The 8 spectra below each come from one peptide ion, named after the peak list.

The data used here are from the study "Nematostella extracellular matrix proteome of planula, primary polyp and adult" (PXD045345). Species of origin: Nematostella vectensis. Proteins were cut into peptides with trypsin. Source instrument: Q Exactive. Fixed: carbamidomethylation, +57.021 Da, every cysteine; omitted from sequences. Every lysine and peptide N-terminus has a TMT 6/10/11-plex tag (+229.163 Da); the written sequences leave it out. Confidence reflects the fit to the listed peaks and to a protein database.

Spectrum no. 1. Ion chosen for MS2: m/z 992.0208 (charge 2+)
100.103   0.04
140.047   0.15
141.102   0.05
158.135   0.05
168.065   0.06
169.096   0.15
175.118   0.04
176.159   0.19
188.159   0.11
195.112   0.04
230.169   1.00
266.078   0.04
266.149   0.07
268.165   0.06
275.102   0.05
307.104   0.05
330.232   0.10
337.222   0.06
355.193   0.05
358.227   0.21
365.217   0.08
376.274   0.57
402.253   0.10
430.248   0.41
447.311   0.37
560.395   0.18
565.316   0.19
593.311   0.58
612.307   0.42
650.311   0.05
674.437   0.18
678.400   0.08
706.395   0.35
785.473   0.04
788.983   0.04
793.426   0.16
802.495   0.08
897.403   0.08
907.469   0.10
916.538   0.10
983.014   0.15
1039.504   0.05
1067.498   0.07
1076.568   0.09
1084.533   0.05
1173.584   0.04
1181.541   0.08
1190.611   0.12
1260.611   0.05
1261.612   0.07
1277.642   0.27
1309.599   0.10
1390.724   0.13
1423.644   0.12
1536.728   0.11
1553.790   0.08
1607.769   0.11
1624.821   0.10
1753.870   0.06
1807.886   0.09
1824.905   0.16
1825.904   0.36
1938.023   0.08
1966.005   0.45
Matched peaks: 376.274 (y1 +K), 447.311 (y2 +A), 560.395 (y3 +L), 674.437 (y4 +N), 802.495 (y5 +Q), 916.538 (y6 +N), 1076.568 (y7 +C), 1190.611 (y8 +N), 1277.642 (y9 +S), 1390.724 (y10 +L), 1553.790 (y11 +Y), 1624.821 (y12 +A), 430.248 (b2 +EA), 593.311 (b3 +Y), 706.395 (b4 +L), 793.426 (b5 +S), 907.469 (b6 +N), 1067.498 (b7 +C), 1181.541 (b8 +N), 1309.599 (b9 +Q), 1423.644 (b10 +N), 1536.728 (b11 +L), 1607.769 (b12 +A), 785.473 (y5-NH3), 1173.584 (y8-NH3), 1260.611 (y9-NH3), 402.253 (a2), 565.316 (a3), 678.400 (a4), 1039.504 (a7), 983.014 (precursor-H2O++), 230.169 (tag ion), 1261.612 (y9-NH3 13C)
Putative IDs:
  EAYLSNCNQNLAK (99%)
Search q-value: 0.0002
Measured neutral mass: 1982.027 Da

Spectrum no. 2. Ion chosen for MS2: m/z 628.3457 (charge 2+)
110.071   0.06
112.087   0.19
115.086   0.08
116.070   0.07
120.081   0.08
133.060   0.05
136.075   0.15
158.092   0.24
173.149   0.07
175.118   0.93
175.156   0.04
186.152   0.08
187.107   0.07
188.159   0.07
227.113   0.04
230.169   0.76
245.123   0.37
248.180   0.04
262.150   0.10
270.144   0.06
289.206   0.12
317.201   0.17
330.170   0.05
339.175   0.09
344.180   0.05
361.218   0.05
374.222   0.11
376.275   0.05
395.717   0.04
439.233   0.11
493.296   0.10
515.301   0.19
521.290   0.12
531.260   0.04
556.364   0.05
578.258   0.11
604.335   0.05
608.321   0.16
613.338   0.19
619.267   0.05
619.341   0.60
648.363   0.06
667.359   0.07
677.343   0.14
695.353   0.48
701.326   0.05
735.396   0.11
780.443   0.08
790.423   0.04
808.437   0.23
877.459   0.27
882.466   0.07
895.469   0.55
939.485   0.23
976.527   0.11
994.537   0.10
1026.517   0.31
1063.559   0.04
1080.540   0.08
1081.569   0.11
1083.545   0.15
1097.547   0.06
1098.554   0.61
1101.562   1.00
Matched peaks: 175.118 (y1 +R), 262.150 (y2 +S), 361.218 (y3 +V), 648.363 (y6 +SIS), 735.396 (y7 +S), 882.466 (y8 +F), 939.485 (y9 +G), 317.201 (b1 +S), 374.222 (b2 +G), 521.290 (b3 +F), 608.321 (b4 +S), 695.353 (b5 +S), 808.437 (b6 +I), 895.469 (b7 +S), 994.537 (b8 +V), 1081.569 (b9 +S), 158.092 (y1-NH3), 245.123 (y2-NH3), 677.343 (b5-H2O), 790.423 (b6-H2O), 877.459 (b7-H2O), 976.527 (b8-H2O), 1063.559 (b9-H2O), 289.206 (a1), 493.296 (a3), 667.359 (a5), 780.443 (a6), 619.341 (precursor-H2O++), 187.107 (int SV), 112.087 (Imm-R-NH3), 120.081 (Imm-F), 230.169 (tag ion)
Putative IDs:
  SGFSSISVSR (99%)
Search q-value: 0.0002
Measured neutral mass: 1254.677 Da

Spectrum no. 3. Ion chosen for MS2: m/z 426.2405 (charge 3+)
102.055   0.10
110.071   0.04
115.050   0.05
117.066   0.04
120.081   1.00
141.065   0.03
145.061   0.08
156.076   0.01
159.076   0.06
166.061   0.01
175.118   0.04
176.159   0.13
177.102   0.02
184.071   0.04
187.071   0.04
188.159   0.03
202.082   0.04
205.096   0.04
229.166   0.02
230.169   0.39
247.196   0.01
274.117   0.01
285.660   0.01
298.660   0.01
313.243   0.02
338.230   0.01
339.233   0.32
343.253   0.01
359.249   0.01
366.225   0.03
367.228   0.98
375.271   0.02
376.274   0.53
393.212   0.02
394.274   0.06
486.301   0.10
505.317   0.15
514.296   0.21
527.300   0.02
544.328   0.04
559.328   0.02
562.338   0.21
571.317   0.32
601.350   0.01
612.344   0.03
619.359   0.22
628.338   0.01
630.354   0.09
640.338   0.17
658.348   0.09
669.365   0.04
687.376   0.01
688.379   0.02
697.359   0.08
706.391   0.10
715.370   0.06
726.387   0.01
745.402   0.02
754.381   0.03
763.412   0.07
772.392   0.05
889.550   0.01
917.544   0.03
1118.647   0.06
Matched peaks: 376.274 (y1 +K), 505.317 (y2 +E), 562.338 (y3 +G), 619.359 (y4 +G), 706.391 (y5 +S), 763.412 (y6 +G), 367.228 (b1 +H), 514.296 (b2 +F), 571.317 (b3 +G), 658.348 (b4 +S), 715.370 (b5 +G), 772.392 (b6 +G), 359.249 (y1-NH3), 544.328 (y3-H2O), 601.350 (y4-H2O), 688.379 (y5-H2O), 745.402 (y6-H2O), 640.338 (b4-H2O), 697.359 (b5-H2O), 754.381 (b6-H2O), 339.233 (a1), 486.301 (a2), 630.354 (a4), 687.376 (a5), 115.050 (int GG), 117.066 (int GS-CO), 145.061 (int GS), 159.076 (int GE-CO), 177.102 (int FG-CO), 184.071 (int GSG-H2O), 187.071 (int GE), 202.082 (int GSG), 205.096 (int FG), 102.055 (Imm-E), 110.071 (Imm-H), 120.081 (Imm-F), 230.169 (tag ion)
Putative IDs:
  HFGSGGEK (99%)
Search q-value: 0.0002
Measured neutral mass: 1275.700 Da

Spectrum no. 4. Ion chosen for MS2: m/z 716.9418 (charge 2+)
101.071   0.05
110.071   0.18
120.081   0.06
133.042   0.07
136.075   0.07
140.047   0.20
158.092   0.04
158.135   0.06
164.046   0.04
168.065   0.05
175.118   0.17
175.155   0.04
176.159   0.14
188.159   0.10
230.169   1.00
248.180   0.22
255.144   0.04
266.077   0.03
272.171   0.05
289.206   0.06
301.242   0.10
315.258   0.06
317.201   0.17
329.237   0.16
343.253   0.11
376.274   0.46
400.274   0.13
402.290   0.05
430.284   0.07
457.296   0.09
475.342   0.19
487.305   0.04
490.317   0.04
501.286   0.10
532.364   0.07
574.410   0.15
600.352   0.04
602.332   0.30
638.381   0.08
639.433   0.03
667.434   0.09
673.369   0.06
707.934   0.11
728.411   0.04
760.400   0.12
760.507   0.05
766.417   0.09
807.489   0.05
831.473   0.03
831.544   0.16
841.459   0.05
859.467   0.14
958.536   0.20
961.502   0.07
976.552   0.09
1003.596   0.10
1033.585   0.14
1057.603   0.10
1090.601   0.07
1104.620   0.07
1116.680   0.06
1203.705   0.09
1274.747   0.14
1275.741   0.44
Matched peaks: 376.274 (y1 +K), 475.342 (y2 +V), 574.410 (y3 +V), 760.507 (y5 +SV), 831.544 (y6 +A), 1003.596 (y8 +GD), 1116.680 (y9 +L), 317.201 (b1 +S), 430.284 (b2 +L), 487.305 (b3 +G), 602.332 (b4 +D), 673.369 (b5 +A), 760.400 (b6 +S), 859.467 (b7 +V), 958.536 (b8 +V), 1057.603 (b9 +V), 841.459 (b7-H2O), 289.206 (a1), 402.290 (a2), 831.473 (a7), 707.934 (precursor-H2O++), 230.169 (tag ion)
Putative IDs:
  SLGDASVVVK (99%)
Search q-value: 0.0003
Measured neutral mass: 1431.869 Da

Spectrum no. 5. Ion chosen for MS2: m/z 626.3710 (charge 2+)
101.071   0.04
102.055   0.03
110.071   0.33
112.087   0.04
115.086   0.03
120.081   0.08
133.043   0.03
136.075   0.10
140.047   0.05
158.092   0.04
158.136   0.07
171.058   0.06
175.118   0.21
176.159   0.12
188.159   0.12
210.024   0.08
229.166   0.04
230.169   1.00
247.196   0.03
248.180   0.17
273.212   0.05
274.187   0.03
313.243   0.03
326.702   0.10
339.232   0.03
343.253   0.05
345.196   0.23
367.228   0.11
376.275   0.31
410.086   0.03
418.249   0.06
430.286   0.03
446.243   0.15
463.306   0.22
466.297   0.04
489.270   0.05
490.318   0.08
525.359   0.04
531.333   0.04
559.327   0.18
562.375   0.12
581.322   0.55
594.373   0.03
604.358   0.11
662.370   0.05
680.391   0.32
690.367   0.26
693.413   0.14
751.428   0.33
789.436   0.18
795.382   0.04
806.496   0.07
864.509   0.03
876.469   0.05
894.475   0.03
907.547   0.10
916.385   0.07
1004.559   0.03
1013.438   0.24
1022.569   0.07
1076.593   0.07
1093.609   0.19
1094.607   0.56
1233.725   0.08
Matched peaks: 376.275 (y1 +K), 463.306 (y2 +S), 562.375 (y3 +V), 693.413 (y4 +M), 806.496 (y5 +L), 907.547 (y6 +T), 345.196 (b1 +D), 446.243 (b2 +T), 559.327 (b3 +L), 690.367 (b4 +M), 789.436 (b5 +V), 876.469 (b6 +S), 418.249 (a2), 531.333 (a3), 662.370 (a4), 230.169 (tag ion)
Putative IDs:
  DTLMVSK (99%)
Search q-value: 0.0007
Measured neutral mass: 1250.727 Da

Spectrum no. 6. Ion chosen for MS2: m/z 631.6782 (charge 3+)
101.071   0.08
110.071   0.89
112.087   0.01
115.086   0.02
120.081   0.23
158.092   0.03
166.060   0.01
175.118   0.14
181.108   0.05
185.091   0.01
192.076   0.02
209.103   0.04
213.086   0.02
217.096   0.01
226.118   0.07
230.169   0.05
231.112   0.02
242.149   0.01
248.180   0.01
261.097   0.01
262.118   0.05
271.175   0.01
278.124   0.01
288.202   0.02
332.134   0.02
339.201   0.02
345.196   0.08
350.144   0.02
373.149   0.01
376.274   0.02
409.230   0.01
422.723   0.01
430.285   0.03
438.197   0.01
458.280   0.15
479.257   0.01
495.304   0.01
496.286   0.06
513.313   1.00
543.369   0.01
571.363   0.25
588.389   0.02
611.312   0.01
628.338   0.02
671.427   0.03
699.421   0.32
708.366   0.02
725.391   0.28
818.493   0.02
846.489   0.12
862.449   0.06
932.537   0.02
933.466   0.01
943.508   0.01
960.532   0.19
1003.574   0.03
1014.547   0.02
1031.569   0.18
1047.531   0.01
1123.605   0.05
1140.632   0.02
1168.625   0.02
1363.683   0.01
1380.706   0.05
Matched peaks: 175.118 (y1 +R), 288.202 (y2 +L), 513.313 (y4 +PQ), 628.338 (y5 +D), 725.391 (y6 +P), 862.449 (y7 +H), 1047.531 (y9 +NA), 345.196 (b1 +D), 458.280 (b2 +I), 571.363 (b3 +L), 699.421 (b4 +Q), 846.489 (b5 +F), 960.532 (b6 +N), 1031.569 (b7 +A), 1168.625 (b8 +H), 1380.706 (b10 +PD), 158.092 (y1-NH3), 271.175 (y2-NH3), 495.304 (y4-H2O), 496.286 (y4-NH3), 611.312 (y5-NH3), 708.366 (y6-NH3), 422.723 (y7-H2O++), 943.508 (b6-NH3), 1014.547 (b7-NH3), 1363.683 (b10-NH3), 430.285 (a2), 543.369 (a3), 671.427 (a4), 818.493 (a5), 932.537 (a6), 1003.574 (a7), 1140.632 (a8), 181.108 (int AH-CO), 185.091 (int PD-CO), 209.103 (int AH), 213.086 (int PD), 226.118 (int PQ), 242.149 (int LQ), 262.118 (int FN), 339.201 (int PQL), 350.144 (int HPD), 438.197 (int PDPQ), 101.071 (Imm-Q), 110.071 (Imm-H), 112.087 (Imm-R-NH3), 120.081 (Imm-F), 230.169 (tag ion)
Putative IDs:
  DILQFNAHPDPQLR (99%)
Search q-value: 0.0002
Measured neutral mass: 1892.013 Da

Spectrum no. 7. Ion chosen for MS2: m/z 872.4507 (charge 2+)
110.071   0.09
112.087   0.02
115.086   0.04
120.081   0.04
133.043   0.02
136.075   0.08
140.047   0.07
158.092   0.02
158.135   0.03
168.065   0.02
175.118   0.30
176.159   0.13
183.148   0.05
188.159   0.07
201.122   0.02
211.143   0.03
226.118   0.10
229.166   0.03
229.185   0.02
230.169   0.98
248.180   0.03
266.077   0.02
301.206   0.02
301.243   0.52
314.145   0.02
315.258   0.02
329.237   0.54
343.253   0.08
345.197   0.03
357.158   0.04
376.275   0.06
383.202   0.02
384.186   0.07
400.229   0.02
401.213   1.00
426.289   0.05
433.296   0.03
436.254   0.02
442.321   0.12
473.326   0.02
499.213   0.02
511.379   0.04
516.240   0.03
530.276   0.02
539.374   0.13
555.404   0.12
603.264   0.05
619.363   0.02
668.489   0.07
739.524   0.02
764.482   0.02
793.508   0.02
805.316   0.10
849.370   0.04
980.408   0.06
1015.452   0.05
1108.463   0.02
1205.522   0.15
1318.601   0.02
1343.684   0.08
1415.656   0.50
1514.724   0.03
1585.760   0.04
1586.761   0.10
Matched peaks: 175.118 (y1 +R), 401.213 (y3 +PE), 516.240 (y4 +D), 849.370 (y7 +GFE), 980.408 (y8 +M), 1108.463 (y9 +Q), 1205.522 (y10 +P), 603.264 (y10++), 1318.601 (y11 +L), 1415.656 (y12 +P), 329.237 (b1 +V), 426.289 (b2 +P), 539.374 (b3 +L), 764.482 (b5 +PQ), 1343.684 (b10), 158.092 (y1-NH3), 383.202 (y3-H2O), 384.186 (y3-NH3), 499.213 (y4-NH3), 301.243 (a1), 511.379 (a3), 183.148 (int PL-CO), 211.143 (int PL), 226.118 (int PQ), 357.158 (int PQM), 436.254 (int PLPQ), 112.087 (Imm-R-NH3), 120.081 (Imm-F), 230.169 (tag ion)
Putative IDs:
  VPLPQMGFEDPER (99%)
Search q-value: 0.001
Measured neutral mass: 1742.887 Da

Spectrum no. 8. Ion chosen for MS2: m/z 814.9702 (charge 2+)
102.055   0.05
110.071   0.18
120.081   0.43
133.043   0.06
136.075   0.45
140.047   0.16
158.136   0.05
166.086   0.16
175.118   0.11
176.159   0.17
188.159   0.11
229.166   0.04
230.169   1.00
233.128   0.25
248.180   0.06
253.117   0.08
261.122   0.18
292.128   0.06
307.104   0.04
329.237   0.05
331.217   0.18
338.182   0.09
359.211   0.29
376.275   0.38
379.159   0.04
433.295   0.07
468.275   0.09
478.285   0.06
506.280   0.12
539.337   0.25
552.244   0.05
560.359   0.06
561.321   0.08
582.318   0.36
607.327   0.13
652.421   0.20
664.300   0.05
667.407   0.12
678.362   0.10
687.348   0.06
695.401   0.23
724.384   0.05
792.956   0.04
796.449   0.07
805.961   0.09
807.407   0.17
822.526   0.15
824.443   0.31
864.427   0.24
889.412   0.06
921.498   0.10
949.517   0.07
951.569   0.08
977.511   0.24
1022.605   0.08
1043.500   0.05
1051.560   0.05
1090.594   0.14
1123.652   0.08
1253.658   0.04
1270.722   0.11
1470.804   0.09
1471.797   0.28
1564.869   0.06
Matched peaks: 376.275 (y1 +K), 539.337 (y2 +Y), 652.421 (y3 +I), 822.526 (y5 +GI), 951.569 (y6 +E), 1022.605 (y7 +A), 1123.652 (y8 +T), 1270.722 (y9 +F), 359.211 (b1 +E), 506.280 (b2 +F), 607.327 (b3 +T), 678.362 (b4 +A), 807.407 (b5 +E), 864.427 (b6 +G), 977.511 (b7 +I), 1090.594 (b8 +I), 1253.658 (b9 +Y), 331.217 (a1), 478.285 (a2), 949.517 (a7), 805.961 (precursor-H2O++), 102.055 (Imm-E), 120.081 (Imm-F), 136.075 (Imm-Y), 230.169 (tag ion)
Putative IDs:
  EFTAEGIIYK (99%)
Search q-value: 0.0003
Measured neutral mass: 1627.926 Da